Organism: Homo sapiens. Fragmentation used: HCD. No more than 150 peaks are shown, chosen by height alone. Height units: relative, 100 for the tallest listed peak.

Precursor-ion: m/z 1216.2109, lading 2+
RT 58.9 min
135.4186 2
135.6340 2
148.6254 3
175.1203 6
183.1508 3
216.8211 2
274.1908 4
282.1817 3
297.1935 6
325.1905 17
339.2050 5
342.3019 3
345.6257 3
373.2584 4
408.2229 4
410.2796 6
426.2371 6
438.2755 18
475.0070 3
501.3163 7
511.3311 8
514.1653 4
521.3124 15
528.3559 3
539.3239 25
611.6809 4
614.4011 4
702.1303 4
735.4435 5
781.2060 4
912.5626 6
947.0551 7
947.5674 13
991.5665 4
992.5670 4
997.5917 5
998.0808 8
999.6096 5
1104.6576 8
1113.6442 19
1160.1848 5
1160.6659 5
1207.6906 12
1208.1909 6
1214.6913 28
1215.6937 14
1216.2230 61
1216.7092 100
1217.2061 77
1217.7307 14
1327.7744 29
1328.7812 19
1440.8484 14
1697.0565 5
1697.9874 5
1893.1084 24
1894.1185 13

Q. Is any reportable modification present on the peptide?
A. None.

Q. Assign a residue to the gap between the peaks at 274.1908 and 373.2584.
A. It works out to 99.0676, which fits valine (V) (residue mass 99.0684).

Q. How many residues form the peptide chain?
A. 23 residues in total.

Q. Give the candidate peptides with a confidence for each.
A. LPAGVTPVQQILTNSGQLLQVVR
P(correct): 99%

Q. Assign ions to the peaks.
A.
1327.7744  y12
539.3239  b6
1893.1084  y17
1113.6442  y10
1328.7812  y12 isotope
438.2755  b5
325.1905  internal PVQ
521.3124  b6-H2O
1440.8484  y13
1894.1185  y17 isotope
1207.6906  precursor-NH3 2+
511.3311  a6
1104.6576  b11
501.3163  y4
947.0551  y17 2+
1208.1909  precursor-NH3 2+ isotope
175.1203  y1
410.2796  a5
426.2371  internal TPVQ
912.5626  y8
735.4435  b8
999.6096  y9
997.5917  y18 2+
339.2050  b4
991.5665  b10
992.5670  b10 isotope
614.4011  y5
373.2584  y3
274.1908  y2
282.1817  b3
183.1508  a2

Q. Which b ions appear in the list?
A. b3, b4, b5, b6, b8, b10 and b11.

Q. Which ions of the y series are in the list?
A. y1, y2, y3, y4, y5, y8, y9, y10, y12, y13, y17 and y18.

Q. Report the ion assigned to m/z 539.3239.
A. m/z 539.3239 = b6; the first 6 residues (LPAGVT), charge 1+.